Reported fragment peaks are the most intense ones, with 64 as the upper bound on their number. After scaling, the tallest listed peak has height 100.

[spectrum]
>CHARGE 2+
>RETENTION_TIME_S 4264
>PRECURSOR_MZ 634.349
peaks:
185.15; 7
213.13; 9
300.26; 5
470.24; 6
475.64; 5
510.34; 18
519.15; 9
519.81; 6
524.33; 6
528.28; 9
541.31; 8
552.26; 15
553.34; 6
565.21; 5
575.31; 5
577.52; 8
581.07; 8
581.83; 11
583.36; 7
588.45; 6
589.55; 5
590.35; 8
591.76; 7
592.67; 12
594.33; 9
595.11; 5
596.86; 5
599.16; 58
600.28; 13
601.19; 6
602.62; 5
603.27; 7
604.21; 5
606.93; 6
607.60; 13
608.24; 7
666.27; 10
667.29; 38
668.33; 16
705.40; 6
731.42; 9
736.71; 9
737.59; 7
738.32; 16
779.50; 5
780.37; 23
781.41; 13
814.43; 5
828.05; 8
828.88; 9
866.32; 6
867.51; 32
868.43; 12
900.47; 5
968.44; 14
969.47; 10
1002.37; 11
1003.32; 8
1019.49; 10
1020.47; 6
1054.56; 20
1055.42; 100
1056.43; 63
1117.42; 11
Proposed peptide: IVSTSLDC(cam)LQK(+4)
Certainty: 99%
Modifications: carbamidomethylation on C8 and a SILAC label on K11
Calculated monoisotopic mass: 1266.6791 Da
Matched intensity: 49%
Bond coverage: 7 of 10
Taxon: Homo sapiens
Precursor neutral mass: 1266.683 Da
Stretches of unproven order: I1-V2, C8-Q10
Annotated peaks: 1055.42 y9 | 1056.43 y9 isotope | 667.29 y5 | 867.51 y7 | 780.37 y6 | 668.33 y5 isotope | 552.26 y4 | 968.44 y8 | 781.41 y6 isotope | 868.43 y7 isotope | 1117.42 b10 | 969.47 y8 isotope | 528.28 y9++ | 213.13 b2 | 583.36 b6-H2O | 185.15 a2 | 470.24 b5-H2O | 553.34 y4 isotope | 300.26 b3

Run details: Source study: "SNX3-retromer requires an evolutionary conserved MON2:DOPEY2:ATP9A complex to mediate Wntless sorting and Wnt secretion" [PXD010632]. The sample originates from Homo sapiens. The sample: strain: RPE-1; material: cell lysate; extract: GFP nanotrap immunoprecipitation; silac channels: GFP (light), GFP-SNX3 (medium), GFP-SNX12 (heavy). Proteins were subjected to digestion with trypsin. Spectra were acquired by CID fragmentation; the instrument was LTQ Orbitrap Velos. Fragment m/z values are accurate only to about 0.5.